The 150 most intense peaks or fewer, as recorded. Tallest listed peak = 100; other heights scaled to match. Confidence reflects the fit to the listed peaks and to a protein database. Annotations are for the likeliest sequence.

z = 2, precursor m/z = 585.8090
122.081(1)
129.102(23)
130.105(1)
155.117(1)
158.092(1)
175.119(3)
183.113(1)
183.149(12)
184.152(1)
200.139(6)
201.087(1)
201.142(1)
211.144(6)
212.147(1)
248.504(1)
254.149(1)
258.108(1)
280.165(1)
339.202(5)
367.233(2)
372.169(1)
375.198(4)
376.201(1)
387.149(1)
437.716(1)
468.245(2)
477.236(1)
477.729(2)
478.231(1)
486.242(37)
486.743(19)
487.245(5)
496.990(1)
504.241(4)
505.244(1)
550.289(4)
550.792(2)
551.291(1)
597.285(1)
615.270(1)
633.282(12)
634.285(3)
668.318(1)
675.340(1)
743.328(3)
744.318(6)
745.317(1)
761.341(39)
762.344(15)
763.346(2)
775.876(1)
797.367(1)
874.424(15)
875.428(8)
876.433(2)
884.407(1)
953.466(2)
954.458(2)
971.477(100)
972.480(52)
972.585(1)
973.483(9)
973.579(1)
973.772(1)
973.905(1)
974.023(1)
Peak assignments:
175.119 → y1
375.198 → y3
504.241 → y4
633.282 → y5
761.341 → y6
874.424 → y7
437.716 → y7++
971.477 → y8
486.242 → y8++
550.289 → y9++
200.139 → b2
158.092 → y1-NH3
615.270 → y5-H2O
743.328 → y6-H2O
744.318 → y6-NH3
372.169 → y6-H2O++
953.466 → y8-H2O
954.458 → y8-NH3
477.236 → y8-H2O++
477.729 → y8-NH3++
183.113 → b2-NH3
280.165 → b3-NH3
183.149 → int(PI-CO)
201.087 → int(EA)
211.144 → int(PI)
258.108 → int(QE)
339.202 → int(PIQ)
387.149 → int(QEE)
468.245 → int(PIQE)
597.285 → int(PIQEE)
184.152 → int(PI-CO) 13C
201.142 → b2 13C
212.147 → int(PI) 13C
376.201 → y3 13C
478.231 → y8-NH3++ 13C
486.743 → y8++ 13C
487.245 → y8++ 13C2
505.244 → y4 13C
550.792 → y9++ 13C
551.291 → y9++ 13C2
634.285 → y5 13C
745.317 → y6-NH3 13C
762.344 → y6 13C
763.346 → y6 13C2
875.428 → y7 13C
876.433 → y7 13C2
972.480 → y8 13C
973.483 → y8 13C2
Assignment: AKPIQEEAER
Confidence: 0.99
Mods: none
Molecular formula: C49H83N15O18
Precursor mass error: -0.5 ppm
Explained intensity: 92%
Cleavages seen: 8 of 9
From protein: Dynein heavy chain (SS50377_11139, V6M597)
Taxon: Spironucleus salmonicida

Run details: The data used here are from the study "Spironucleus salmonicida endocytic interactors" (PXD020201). Organism of origin: Spironucleus salmonicida. Enzyme: trypsin. Instrument used: Orbitrap Fusion Lumos.